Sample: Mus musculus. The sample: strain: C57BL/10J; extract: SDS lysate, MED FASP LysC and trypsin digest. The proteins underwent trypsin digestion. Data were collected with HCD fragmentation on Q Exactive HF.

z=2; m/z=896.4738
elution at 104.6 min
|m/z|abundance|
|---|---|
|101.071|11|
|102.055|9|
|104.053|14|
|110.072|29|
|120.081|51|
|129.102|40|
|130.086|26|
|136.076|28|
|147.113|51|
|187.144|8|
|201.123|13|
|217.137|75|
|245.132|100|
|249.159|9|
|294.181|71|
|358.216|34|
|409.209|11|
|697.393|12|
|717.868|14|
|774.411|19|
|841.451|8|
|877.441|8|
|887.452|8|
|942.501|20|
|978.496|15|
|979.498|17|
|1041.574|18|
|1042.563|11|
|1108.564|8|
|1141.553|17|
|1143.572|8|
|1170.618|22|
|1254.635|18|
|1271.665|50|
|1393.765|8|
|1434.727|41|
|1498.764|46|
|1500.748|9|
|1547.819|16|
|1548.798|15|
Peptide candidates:
#1 MLLYTEVTRYLDFK (prob. 0.99)
Mods: none
Elemental formula: C84H130N18O23S
Error: +3.0 ppm
Bonds covered: 10 of 13
Protein: Rab GDP dissociation inhibitor alpha (Gdi1, P50396)
Location: 90-103
Protein's organism: Mus musculus
Observed mass: 1790.933 Da
Fragment annotation: 102.06: imm. E, 104.05: imm. M, 120.08: imm. F, 129.10: y1-H2O, 130.09: y1-NH3, 136.08: imm. Y, 147.11: y1, 201.12: internal-VT, 217.14: a2, 245.13: b2, 294.18: y2, 358.22: b3, 409.21: y3, 717.87: y11++, 774.41: y12++, 841.45: y6, 942.50: y7, 1041.57: y8, 1170.62: y9, 1254.64: y10-NH3, 1271.67: y10, 1434.73: y11, 1498.76: b12, 1547.82: y12